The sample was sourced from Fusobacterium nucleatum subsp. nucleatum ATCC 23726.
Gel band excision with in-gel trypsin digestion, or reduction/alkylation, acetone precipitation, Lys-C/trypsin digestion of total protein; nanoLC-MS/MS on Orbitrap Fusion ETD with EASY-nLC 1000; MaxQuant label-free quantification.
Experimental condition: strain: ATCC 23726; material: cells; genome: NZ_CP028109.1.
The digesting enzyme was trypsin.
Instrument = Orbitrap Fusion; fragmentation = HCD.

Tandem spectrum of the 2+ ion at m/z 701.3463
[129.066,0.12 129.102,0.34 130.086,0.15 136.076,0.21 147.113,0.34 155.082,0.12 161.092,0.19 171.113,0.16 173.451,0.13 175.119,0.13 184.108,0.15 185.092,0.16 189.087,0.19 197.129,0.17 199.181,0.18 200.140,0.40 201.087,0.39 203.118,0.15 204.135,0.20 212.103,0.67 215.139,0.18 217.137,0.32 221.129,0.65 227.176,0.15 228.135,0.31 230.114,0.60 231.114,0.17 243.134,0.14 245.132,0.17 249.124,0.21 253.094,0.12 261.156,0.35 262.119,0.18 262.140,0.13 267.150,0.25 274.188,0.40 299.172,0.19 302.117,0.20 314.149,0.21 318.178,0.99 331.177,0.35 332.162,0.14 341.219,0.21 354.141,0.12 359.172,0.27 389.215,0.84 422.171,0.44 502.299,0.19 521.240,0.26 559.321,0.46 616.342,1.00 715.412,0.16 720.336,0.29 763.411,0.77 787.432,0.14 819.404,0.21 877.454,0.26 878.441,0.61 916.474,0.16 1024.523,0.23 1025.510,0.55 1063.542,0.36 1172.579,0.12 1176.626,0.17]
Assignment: GATFFN(+0.98)FGGLAGGGK, 98%
Mods: deamidation on N6
Matched intensity: 56%
Cleavages seen: 13 of 14
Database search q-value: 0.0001
Organism: Fusobacterium nucleatum
Stretches of unproven order: G1-A2
Matched peaks:
616.342 y8
318.178 y4
389.215 y5
763.411 y9
212.103 b3-H2O
221.129 internal-TF-CO
878.441 y10
230.114 b3
1025.510 y11
559.321 y7
261.156 y3
129.102 y1-H2O
147.113 y1
228.135 internal-GGL
359.172 b4-H2O
249.124 internal-TF
204.135 y2
299.172 internal-GGLA
502.299 y6
262.119 internal-FGG
231.114 internal-TF-H2O
171.113 internal-GL
130.086 y1-NH3
129.066 b2
1172.579 y12